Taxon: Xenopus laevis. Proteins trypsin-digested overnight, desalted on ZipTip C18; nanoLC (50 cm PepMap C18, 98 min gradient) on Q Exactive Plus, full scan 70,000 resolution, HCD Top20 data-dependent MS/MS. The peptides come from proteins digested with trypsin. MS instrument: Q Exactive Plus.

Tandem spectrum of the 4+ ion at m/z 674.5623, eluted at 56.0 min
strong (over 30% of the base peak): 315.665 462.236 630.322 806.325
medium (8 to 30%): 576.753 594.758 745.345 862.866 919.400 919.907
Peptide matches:
#1 IYM(+15.99)QQEDDWDRDLLLDPAWEK	high
Modifications: oxidation on M3
Chemical formula: C120H175N29O40S
Theoretical neutral mass: 2694.2272 Da
Mass error: -2.6 ppm
Matched intensity: 89%
Bonds covered: 6 of 20
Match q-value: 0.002
Precursor neutral mass: 2694.220 Da
Termini: one end was not made by the enzyme
Order not shown by the fragments: I1-D12, P17-A18, W19-K21
Fragment ions: 462.236 -> y_3 | 630.322 -> y_5 | 315.665 -> y_5 2+ | 745.345 -> y_6 | 806.325 -> b_12 2+ | 862.866 -> b_13 2+ | 919.400 -> b_14 2+ | 919.907 -> b_14 2+ M+1